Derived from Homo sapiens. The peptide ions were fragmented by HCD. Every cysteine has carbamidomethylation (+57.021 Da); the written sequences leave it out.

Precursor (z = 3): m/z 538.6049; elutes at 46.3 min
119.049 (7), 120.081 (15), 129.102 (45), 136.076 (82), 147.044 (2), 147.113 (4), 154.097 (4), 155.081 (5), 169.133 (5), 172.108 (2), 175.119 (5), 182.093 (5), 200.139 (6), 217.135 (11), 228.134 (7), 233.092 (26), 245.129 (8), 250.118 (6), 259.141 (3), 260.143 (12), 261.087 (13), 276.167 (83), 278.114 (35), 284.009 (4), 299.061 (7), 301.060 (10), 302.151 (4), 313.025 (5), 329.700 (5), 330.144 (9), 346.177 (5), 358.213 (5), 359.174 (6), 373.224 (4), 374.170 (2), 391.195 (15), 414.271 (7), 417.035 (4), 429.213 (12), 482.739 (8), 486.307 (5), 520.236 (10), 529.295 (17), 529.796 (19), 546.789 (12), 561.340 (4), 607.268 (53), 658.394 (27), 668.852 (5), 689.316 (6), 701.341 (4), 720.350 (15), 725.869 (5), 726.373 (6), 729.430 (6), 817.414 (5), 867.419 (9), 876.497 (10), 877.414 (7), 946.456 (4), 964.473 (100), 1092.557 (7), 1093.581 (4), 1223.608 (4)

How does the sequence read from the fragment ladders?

The precursor at m/z 538.6049, charge 3+, has a neutral mass of 1612.793 Da.

y ions, from the C-terminus, starting at water plus a proton (19.018):
y1 175.119: +156.101 = R
y2 276.167: +101.048 = T
y4 520.236: +244.069 = perhaps D + E, or M(+15.99) + P (order unknown)
y5 607.268: +87.032 = S
y6 720.350: +113.082 = L/I
y7 867.419: +147.069 = F
y8 964.473: +97.054 = P
Going from the last y ion to the whole peptide (MH+): 649.33 = an unassigned stretch

b series read N-terminus first; origin at a proton (1.007):
b2 278.114: +277.107 = perhaps N + Y (order unknown)
b3 391.195: +113.081 = L/I
b? 1223.608: +832.413 = an unassigned stretch
From the last b ion to the whole peptide (MH+ - H2O): 372.18 = an unassigned stretch

The complement of y 964.473 lies 259.14 from b 391.195: perhaps K + M (order unknown)
The complement of y 520.236 lies 129.04 from b 1223.608: E
The complement of y 276.167 lies 115.03 from b 1223.608: D

Combined: [277.107 Da]L[259.14 Da]PFLSEDTR. These steps give only the mass of each gap. Each L may be isoleucine.

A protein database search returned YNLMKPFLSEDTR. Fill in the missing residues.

277.107 = YN (calculated 277.106)
259.14 = MK (calculated 259.135)
Its calculated mass is 1612.792 Da, and the precursor gives 1612.793.

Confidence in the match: 99%
Ions assigned:
175.12  y1
276.17  y2
520.24  y4
607.27  y5
720.35  y6
867.42  y7
964.47  y8
482.74  y8 2+
546.79  y9 2+
668.85  y11 2+
725.87  y12 2+
278.11  b2
391.20  b3
1223.61  b10
259.14  y2-NH3
946.46  y8-H2O
261.09  b2-NH3
374.17  b3-NH3
250.12  a2
200.14  int. NL-CO
217.14  int. PF-CO
228.13  int. NL
245.13  int. PF
260.14  int. MK
358.21  int. PFL
359.17  int. NLM
373.22  int. LMK
486.31  int. KPFL
689.32  int. PFLSED
120.08  Imm-F
136.08  Imm-Y
726.37  y12 2+ 13C